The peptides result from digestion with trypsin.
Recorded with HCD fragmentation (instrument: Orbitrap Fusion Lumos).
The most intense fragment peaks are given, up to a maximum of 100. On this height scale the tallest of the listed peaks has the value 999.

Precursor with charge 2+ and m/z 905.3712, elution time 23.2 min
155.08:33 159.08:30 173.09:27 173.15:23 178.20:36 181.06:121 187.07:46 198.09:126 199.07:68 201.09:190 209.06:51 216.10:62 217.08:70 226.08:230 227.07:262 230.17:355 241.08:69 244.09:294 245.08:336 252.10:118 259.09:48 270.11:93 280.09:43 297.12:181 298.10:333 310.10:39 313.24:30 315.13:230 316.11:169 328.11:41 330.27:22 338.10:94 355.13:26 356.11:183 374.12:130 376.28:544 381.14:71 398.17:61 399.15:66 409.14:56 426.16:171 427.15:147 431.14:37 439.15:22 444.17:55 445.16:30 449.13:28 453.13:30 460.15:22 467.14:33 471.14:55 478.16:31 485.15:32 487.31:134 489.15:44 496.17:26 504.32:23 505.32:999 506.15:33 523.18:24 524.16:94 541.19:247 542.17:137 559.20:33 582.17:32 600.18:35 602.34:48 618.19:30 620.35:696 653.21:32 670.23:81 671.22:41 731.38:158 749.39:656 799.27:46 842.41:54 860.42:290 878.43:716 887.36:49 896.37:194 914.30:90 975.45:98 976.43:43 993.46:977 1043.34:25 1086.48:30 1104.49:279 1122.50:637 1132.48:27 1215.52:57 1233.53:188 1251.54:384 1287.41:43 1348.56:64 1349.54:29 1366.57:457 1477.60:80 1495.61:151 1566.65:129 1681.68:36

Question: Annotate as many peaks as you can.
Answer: 159.08: internal DA-CO; 173.09: internal AE-CO; 187.07: internal DA; 201.09: internal AE; 216.10: a2; 217.08: internal ED-CO; 226.08: b2-H2O; 227.07: b2-NH3; 230.17: tag ion; 241.08: internal EE-H2O; 244.09: b2; 245.08: internal ED; 259.09: internal EE; 297.12: b3-H2O; 298.10: b3-NH3; 315.13: b3; 316.11: internal DAE; 356.11: internal EDE-H2O; 374.12: internal EDE; 376.28: y1; 426.16: b4-H2O; 427.15: b4-NH3; 431.14: internal DAED; 444.17: b4; 445.16: internal AEDE; 487.31: y2-H2O; 489.15: internal DEED; 505.32: y2; 541.19: b5-H2O; 542.17: b5-NH3; 559.20: b5; 602.34: y3-H2O; 620.35: y3; 670.23: b6-H2O; 671.22: b6-NH3; 731.38: y4-H2O; 749.39: y4; 799.27: b7-H2O; 860.42: y5-H2O; 878.43: y5; 896.37: prec-H2O++; 914.30: b8-H2O; 975.45: y6-H2O; 976.43: y6-NH3; 993.46: y6; 1043.34: b9-H2O; 1104.49: y7-H2O; 1122.50: y7; 1233.53: y8-H2O; 1251.54: y8; 1287.41: b11-H2O; 1348.56: y9-H2O; 1349.54: y9-NH3; 1366.57: y9; 1477.60: y10-H2O; 1495.61: y10; 1566.65: y11; 1681.68: y12

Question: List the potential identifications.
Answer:
1. QDAEDEEDEEDEK(+229.16) - 99%

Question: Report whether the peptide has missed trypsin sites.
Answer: Count: 0.

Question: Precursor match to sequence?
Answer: Referenced to the computed m/z of 905.3710, the error is +0.2 ppm.

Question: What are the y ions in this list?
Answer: y1, y2, y3, y4, y5, y6, y7, y8, y9, y10, y11 and y12.